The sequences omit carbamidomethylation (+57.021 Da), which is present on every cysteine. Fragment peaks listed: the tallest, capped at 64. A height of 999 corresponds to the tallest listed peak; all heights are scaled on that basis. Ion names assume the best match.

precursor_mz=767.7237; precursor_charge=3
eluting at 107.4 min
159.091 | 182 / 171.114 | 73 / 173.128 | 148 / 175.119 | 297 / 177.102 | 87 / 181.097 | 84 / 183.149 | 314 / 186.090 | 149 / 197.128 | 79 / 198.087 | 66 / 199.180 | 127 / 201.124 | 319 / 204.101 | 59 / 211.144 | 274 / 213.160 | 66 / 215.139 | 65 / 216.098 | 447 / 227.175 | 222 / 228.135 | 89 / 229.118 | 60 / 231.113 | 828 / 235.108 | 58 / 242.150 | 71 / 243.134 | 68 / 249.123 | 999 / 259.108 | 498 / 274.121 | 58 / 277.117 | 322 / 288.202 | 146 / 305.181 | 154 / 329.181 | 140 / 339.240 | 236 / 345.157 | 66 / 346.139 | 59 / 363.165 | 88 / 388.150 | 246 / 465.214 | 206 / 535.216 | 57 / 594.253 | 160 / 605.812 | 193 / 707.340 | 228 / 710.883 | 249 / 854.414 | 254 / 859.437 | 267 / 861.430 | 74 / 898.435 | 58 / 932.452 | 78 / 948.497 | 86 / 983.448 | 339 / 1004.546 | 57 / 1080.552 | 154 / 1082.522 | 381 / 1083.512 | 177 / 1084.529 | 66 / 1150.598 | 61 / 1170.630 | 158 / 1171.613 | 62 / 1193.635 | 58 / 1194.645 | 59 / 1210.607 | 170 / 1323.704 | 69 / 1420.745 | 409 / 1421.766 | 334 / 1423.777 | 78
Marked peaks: 305.18: y3 +SAK | 465.21: y4 +C | 594.25: y5 +E | 707.34: y6 +L | 854.41: y7 +F | 983.45: y8 +E | 1082.52: y9 +V | 1210.61: y10 +K | 605.81: y10²⁺ | 1323.70: y11 +L | 1420.75: y12 +P | 710.88: y12²⁺ | 948.50: y16²⁺ | 277.12: b2 +EF | 201.12: y2-NH3 | 259.11: b2-H2O | 388.15: b3-H2O | 535.22: b4-H2O | 249.12: a2 | 183.15: LP-CO internal | 198.09: SQ-H2O internal | 211.14: LP internal | 215.14: LE-CO internal | 216.10: SQ internal | 229.12: VE internal | 235.11: FS internal | 242.15: QL internal | 243.13: LE internal | 329.18: SQL internal | 339.24: PLK internal | 345.16: FSQ-H2O internal | 363.17: FSQ internal
Proposed sequence: EFEFSQLPLKVEFLECSAK (high, 99%)
Theoretical neutral mass: 2300.1399 Da; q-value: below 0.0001; Protein match: Signal recognition particle receptor subunit beta (SRPRB, Q9Y5M8); Position in protein: 231-249; Organism: Homo sapiens; Residues the ladder does not order: E1-F2, F4-L7, S17-K19

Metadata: Species sampled: Homo sapiens. Cleaved with trypsin. Instrument: Q Exactive, HCD.